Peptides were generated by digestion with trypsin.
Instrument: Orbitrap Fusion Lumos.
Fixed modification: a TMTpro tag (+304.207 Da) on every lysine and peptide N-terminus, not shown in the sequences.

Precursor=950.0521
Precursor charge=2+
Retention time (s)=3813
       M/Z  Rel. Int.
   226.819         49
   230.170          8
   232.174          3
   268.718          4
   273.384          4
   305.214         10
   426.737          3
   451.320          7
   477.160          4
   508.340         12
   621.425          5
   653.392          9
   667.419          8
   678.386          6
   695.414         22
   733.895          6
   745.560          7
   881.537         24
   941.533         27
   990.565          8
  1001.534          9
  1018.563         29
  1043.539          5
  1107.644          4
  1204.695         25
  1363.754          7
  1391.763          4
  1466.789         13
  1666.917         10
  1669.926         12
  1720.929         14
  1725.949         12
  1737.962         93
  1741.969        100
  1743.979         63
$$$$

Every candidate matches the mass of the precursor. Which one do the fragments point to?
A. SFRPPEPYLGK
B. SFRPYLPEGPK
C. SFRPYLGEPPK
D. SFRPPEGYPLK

The answer is SFRPPEPYLGK, option A. Matching b and y ions: 9 for A, 4 for B, 4 for C and 6 for D.

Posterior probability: 99%
Ion assignments: 305.214 cleaved tag, 451.320 y1, 508.340 y2, 621.425 y3, 667.419 a3, 678.386 b3-NH3, 695.414 b3, 881.537 y5, 941.533 precursor-NH3 2+, 990.565 a6, 1001.534 b6-NH3, 1018.563 b6, 1107.644 y7, 1204.695 y8, 1391.763 b9